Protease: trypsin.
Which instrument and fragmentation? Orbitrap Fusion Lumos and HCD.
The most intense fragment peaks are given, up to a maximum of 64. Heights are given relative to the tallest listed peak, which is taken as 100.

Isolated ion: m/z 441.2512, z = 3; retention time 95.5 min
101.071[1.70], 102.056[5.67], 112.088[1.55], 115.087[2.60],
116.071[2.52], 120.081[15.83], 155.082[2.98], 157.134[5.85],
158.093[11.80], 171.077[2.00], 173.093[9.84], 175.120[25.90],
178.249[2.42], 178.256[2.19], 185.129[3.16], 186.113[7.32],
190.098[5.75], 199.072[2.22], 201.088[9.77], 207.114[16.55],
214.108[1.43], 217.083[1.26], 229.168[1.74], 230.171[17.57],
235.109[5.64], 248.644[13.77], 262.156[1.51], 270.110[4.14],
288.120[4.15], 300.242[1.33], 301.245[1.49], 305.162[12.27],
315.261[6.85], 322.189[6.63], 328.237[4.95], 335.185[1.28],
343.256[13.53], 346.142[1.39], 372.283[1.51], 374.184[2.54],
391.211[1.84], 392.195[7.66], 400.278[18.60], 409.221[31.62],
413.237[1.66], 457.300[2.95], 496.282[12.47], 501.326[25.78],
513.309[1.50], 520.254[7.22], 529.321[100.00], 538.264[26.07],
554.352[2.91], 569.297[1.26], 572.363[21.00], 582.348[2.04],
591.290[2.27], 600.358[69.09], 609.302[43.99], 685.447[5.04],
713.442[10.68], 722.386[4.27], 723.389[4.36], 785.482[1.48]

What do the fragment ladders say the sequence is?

Precursor: m/z 441.2512; charge: 3+; neutral mass: 1320.732 Da.

Reading the y ions from the C-terminus, with water plus a proton (19.018) as the start:
y1 175.120: +156.102 = R
y2 322.189: +147.069 = F
y3 409.221: +87.032 = S
y4 538.264: +129.043 = E
y5 609.302: +71.038 = A
y6 722.386: +113.084 = L/I
Last y ion to whole peptide (MH+): 599.35 = an open gap

b series read N-terminus first; origin at a proton (1.007):
b1 343.256: +342.249 = L/I with the terminal +229.16
b2 400.278: +57.022 = G
b3 529.321: +129.043 = E
b4 600.358: +71.037 = A
b5 713.442: +113.084 = L/I

Matched to [TMT6plex]-LGEALAESFR, 1320.724 Da calc. Telling L from I takes more than these masses.

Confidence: 99%
Ion assignments: 102.056 (imm(E)) | 112.088 (imm(R-NH3)) | 120.081 (imm(F)) | 157.134 (int(AL-CO)) | 158.093 (y1-NH3) | 173.093 (int(EA-CO)) | 175.120 (y1) | 185.129 (int(AL)) | 199.072 (int(ES-H2O)) | 201.088 (int(EA)) | 207.114 (int(SF-CO)) | 217.083 (int(ES)) | 230.171 (whole tag) | 235.109 (int(SF)) | 270.110 (int(AES-H2O)) | 288.120 (int(AES)) | 305.162 (y2-NH3) | 315.261 (a1) | 322.189 (y2) | 343.256 (b1) | 372.283 (a2) | 391.211 (y3-H2O) | 392.195 (y3-NH3) | 400.278 (b2) | 409.221 (y3) | 501.326 (a3) | 520.254 (y4-H2O) | 529.321 (b3) | 538.264 (y4) | 572.363 (a4) | 582.348 (b4-H2O) | 591.290 (y5-H2O) | 600.358 (b4) | 609.302 (y5) | 685.447 (a5) | 713.442 (b5) | 722.386 (y6)